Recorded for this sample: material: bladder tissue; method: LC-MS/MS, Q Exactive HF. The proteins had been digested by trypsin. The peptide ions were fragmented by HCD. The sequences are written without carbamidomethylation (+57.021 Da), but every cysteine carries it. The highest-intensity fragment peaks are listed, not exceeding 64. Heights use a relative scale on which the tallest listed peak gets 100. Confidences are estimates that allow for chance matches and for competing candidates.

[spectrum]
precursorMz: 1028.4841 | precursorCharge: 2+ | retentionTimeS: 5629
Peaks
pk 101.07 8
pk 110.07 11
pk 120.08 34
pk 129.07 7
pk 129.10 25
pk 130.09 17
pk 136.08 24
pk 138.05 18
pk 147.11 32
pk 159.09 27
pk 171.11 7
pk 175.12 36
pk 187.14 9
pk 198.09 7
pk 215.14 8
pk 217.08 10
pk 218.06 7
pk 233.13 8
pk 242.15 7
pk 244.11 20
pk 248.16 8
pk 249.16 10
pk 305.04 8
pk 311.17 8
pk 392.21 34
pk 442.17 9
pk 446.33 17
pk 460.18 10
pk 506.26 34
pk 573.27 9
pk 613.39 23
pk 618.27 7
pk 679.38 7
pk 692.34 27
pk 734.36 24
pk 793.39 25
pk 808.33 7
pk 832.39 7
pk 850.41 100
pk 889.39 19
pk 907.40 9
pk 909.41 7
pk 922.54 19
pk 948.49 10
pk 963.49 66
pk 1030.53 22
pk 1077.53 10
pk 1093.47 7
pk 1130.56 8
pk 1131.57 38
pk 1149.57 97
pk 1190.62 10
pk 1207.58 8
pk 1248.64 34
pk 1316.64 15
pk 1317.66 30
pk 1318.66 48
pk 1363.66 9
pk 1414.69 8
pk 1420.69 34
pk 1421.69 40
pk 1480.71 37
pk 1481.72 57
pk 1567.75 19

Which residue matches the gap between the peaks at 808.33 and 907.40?
Spacing 99.07 -> valine (V), residue mass 99.07.

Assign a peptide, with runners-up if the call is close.
LGTGCFGDVWLGTWNGSTK
Confidence: secure, 99%

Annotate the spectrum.
mz,ion
147.11,y1
248.16,y2
392.21,y4
506.26,y5
692.34,y6
793.39,y7
850.41,y8
963.49,y9
1149.57,y10
1248.64,y11
1363.66,y12
1420.69,y13
1567.75,y14
171.11,b2
808.33,b8
907.40,b9
1093.47,b10
129.10,y1-H2O
130.09,y1-NH3
832.39,y8-H2O
311.17,b4-H2O
618.27,b6-H2O
889.39,b9-H2O
218.06,int GC
120.08,imm. F
159.09,imm. W
1421.69,y13 M+1

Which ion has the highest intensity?
The peak at m/z 850.41 belongs to y8, i.e. the last 8 residues (GTWNGSTK), charge 1+.

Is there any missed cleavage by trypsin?
No site was missed.

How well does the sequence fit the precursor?
That is an error of +0.8 ppm, since the calculated m/z is 1028.4833.

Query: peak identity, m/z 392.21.
m/z 392.21 is labelled y4, which refers to the last 4 residues (GSTK), charge 1+.